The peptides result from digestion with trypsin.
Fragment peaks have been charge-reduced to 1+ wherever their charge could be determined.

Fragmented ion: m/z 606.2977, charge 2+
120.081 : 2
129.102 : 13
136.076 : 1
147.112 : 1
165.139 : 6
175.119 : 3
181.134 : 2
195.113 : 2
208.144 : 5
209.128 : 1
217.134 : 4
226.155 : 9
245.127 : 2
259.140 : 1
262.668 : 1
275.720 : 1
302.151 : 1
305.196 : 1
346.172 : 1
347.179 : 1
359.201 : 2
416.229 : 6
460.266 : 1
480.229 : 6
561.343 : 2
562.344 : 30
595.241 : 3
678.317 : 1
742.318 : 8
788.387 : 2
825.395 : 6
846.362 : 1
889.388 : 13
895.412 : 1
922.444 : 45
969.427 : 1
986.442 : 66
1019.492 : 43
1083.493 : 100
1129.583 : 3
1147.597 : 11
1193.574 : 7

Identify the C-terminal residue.
R (arginine).

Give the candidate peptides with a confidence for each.
KPPFFDGM(+15.99)TR, very strong, 99%

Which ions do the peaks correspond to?
- 175.119: y1
- 742.318: y6
- 889.388: y7
- 986.442: y8
- 1083.493: y9
- 226.155: b2
- 259.140: y2-17
- 359.201: y3-64
- 416.229: y4-64
- 678.317: y6-64
- 825.395: y7-64
- 922.444: y8-64
- 1019.492: y9-64
- 208.144: b2-18
- 209.128: b2-17
- 305.196: b3-18
- 195.113: PP internal
- 217.134: PF-28 internal
- 245.127: PF internal
- 120.081: imm. F

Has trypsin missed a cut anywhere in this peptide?
None.